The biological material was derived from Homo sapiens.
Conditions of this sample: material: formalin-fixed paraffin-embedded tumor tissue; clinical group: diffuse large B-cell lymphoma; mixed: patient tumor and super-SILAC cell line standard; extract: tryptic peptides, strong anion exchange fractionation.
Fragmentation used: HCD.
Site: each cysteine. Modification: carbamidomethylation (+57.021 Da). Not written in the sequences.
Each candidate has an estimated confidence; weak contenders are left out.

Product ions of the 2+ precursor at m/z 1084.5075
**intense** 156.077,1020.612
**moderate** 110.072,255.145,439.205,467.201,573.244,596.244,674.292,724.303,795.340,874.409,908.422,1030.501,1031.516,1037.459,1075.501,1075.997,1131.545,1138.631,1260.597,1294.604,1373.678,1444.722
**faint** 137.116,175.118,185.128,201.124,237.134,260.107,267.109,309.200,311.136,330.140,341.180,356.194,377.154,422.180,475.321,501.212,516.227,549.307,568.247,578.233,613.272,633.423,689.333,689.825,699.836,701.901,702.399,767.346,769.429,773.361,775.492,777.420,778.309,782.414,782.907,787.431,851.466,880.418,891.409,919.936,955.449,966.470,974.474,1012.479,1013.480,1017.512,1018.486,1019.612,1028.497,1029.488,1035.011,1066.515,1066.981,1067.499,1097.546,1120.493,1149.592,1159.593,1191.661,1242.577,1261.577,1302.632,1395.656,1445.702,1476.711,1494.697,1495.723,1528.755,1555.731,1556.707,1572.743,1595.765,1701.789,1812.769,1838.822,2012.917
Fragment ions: H immonium = 110.072 | y1 = 156.077 | internal-AL = 185.128 | internal-VT = 201.124 | y2-H2O = 237.134 | y2 = 255.145 | internal-HE = 267.109 | b4 = 330.140 | y3 = 356.194 | a5 = 439.205 | b5 = 467.201 | y4 = 516.227 | a6 = 568.247 | y5 = 573.244 | b6-H2O = 578.233 | b6 = 596.244 | y6 = 674.292 | b14-H2O²⁺ = 689.333 | b14-NH3²⁺ = 689.825 | b7 = 724.303 | a8 = 767.346 | y7 = 773.361 | b8-NH3 = 778.309 | b8 = 795.340 | y8 = 874.409 | b9-NH3 = 891.409 | b9 = 908.422 | y17²⁺ = 919.936 | y18²⁺ = 955.449 | y19²⁺ = 1012.479 | y10 = 1030.501 | b10 = 1037.459 | precursor-H2O²⁺ = 1075.501 | precursor-NH3²⁺ = 1075.997 | b11-H2O = 1120.493 | y11 = 1131.545 | y12-H2O = 1242.577 | y12 = 1260.597 | b13 = 1294.604 | y13 = 1373.678 | b14 = 1395.656 | y14 = 1444.722 | b15-H2O = 1476.711 | b15 = 1494.697 | y15-NH3 = 1555.731 | b16 = 1595.765 | y16 = 1701.789 | b20 = 2012.917
Matches:
* GSNAHEQALETGVTVTGCTVH	almost certain, 99%
Modified residues: only the fixed ones | Elemental formula: C88H142N28O34S | Calculated monoisotopic mass: 2166.9964 Da | Error: +1.9 ppm | Bond coverage: 18 of 20 | Observed mass: 2167.000 Da